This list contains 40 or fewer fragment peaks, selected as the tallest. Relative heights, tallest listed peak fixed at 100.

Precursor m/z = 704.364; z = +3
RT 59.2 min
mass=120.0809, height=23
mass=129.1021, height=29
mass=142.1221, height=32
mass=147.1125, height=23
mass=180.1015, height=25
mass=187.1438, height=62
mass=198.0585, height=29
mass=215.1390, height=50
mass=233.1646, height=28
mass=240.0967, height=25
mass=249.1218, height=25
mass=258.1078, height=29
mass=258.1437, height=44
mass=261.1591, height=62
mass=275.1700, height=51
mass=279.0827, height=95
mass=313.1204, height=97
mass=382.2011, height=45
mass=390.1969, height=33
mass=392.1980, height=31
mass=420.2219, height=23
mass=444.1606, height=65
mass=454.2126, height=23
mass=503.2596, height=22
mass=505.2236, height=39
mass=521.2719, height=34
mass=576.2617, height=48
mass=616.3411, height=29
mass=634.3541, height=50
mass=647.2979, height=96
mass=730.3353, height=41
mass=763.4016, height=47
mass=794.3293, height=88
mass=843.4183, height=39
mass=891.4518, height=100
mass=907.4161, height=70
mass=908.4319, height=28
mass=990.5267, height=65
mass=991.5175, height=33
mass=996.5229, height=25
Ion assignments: [(147.1125, "y1"), (275.1700, "y2"), (390.1969, "y3"), (505.2236, "y4"), (576.2617, "y5"), (647.2979, "y6"), (794.3293, "y7"), (907.4161, "y8"), (454.2126, "y8^2+"), (215.1390, "b2"), (634.3541, "b7"), (129.1021, "y1-H2O"), (258.1437, "y2-NH3"), (730.3353, "y7-CH4SO"), (843.4183, "y8-CH4SO"), (616.3411, "b7-H2O"), (187.1438, "a2"), (240.0967, "EQ-H2O internal"), (258.1078, "EQ internal"), (420.2219, "PPPGA internal"), (521.2719, "PPPGAT internal")]
Possible identities:
- LTPPPGATIEQVLM[+15.9949]AADDQK (0.99)
Cleavages seen: 10 of 19; Stretches of unproven order: L1-T2, P3-A7, T8-V12

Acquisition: The digesting enzyme was trypsin. Fragmentation: HCD; instrument: Q Exactive.